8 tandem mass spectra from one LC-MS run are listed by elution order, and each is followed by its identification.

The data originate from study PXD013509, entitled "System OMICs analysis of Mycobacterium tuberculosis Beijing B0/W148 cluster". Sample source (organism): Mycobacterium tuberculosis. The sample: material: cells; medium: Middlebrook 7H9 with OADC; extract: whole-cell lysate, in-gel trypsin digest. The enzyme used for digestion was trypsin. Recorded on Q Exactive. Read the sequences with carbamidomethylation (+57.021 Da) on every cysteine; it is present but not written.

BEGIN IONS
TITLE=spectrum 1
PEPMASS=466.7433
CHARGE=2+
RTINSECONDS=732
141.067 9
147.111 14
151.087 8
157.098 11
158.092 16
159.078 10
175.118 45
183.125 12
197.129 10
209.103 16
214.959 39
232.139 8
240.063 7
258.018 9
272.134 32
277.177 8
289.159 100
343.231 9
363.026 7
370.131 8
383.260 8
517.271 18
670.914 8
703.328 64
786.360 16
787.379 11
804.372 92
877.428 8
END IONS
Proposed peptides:
* KTGELDNR (almost certain)
Fragment assignments:
158.092: y1-NH3
175.118: y1
272.134: y2-NH3
289.159: y2
517.271: y4
703.328: y6
786.360: y7-H2O
804.372: y7

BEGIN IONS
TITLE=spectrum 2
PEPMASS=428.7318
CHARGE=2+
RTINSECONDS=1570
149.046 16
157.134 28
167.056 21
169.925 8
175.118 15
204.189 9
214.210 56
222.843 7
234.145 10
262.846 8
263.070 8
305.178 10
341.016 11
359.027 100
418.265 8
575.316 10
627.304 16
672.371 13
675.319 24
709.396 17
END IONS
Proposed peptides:
* FGAYIASK (highly likely)
Fragment assignments:
234.145: y2
305.178: y3
418.265: y4
709.396: y7

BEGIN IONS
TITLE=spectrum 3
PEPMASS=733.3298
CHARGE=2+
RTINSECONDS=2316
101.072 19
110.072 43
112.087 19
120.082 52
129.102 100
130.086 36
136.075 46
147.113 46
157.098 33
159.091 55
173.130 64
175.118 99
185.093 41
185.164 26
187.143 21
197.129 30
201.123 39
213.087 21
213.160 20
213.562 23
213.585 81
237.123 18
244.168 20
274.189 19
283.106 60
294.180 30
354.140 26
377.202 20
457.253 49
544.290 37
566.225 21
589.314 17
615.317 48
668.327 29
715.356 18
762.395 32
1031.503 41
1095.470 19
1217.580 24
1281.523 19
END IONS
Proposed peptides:
* SPWGEM[Oxidation]FASPGQR (almost certain)
Fragment assignments:
101.072: imm(Q)
112.087: imm(R-NH3)
120.082: imm(F)
157.098: a2
159.091: imm(W)
175.118: y1
185.093: b2
457.253: y4
544.290: y5
615.317: y6
762.395: y7
1095.470: y10
1217.580: y11-CH4SO

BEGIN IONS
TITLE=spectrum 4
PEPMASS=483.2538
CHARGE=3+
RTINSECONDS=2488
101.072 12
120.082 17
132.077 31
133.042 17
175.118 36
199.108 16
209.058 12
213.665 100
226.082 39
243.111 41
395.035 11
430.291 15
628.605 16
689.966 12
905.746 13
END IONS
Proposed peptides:
* NQLPTMFADVRR (highly likely)
Fragment assignments:
101.072: imm(Q)
120.082: imm(F)
175.118: y1
226.082: b2-NH3
243.111: b2
430.291: y3

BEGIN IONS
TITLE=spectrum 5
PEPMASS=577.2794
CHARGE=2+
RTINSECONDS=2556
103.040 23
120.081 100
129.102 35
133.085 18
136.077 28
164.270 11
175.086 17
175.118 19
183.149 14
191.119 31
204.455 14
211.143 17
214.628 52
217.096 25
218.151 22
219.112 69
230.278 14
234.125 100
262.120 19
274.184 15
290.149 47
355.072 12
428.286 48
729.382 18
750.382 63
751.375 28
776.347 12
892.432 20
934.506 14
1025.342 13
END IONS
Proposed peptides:
* NFYDADPLAK (highly likely)
Fragment assignments:
120.081: imm(F)
129.102: y1-H2O
136.077: imm(Y)
218.151: y2
234.125: a2
262.120: b2
428.286: y4
729.382: y7
892.432: y8

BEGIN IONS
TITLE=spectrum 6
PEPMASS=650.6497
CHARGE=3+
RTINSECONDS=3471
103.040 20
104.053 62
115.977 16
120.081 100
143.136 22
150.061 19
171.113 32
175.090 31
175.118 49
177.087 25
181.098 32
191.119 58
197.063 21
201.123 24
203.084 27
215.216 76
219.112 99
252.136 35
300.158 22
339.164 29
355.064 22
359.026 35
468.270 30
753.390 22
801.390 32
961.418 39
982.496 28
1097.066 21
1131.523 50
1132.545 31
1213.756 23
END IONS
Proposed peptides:
* FAMPTASIGICGFEHGVR (highly likely)
Fragment assignments:
104.053: imm(M)
120.081: imm(F)
171.113: internal-IG
175.118: y1
191.119: a2
201.123: internal-SI
203.084: internal-AM
219.112: b2
468.270: y4
801.390: y7
961.418: y8
1131.523: y10

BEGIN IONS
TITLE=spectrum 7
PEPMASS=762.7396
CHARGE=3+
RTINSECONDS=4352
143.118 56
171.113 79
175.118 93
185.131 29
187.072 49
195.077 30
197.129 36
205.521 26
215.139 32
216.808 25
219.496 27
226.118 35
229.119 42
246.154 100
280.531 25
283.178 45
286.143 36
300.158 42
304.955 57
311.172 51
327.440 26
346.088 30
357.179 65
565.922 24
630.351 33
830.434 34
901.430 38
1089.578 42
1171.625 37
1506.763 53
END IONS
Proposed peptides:
* VAIDAPGGVPTHEVLAELVGDAR (highly likely)
Fragment assignments:
143.118: a2
171.113: b2
175.118: y1
226.118: internal-APG
246.154: y2
311.172: internal-PGGV
630.351: y6
830.434: y8
1171.625: y11
1506.763: y14

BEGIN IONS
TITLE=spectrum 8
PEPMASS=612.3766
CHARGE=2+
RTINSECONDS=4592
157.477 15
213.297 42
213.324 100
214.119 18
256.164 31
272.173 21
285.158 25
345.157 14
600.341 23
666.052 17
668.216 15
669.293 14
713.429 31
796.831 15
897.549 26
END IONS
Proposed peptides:
* AALAALLSQLPR (highly likely)
Fragment assignments:
256.164: b3
272.173: y2
600.341: y5
713.429: y6
897.549: y8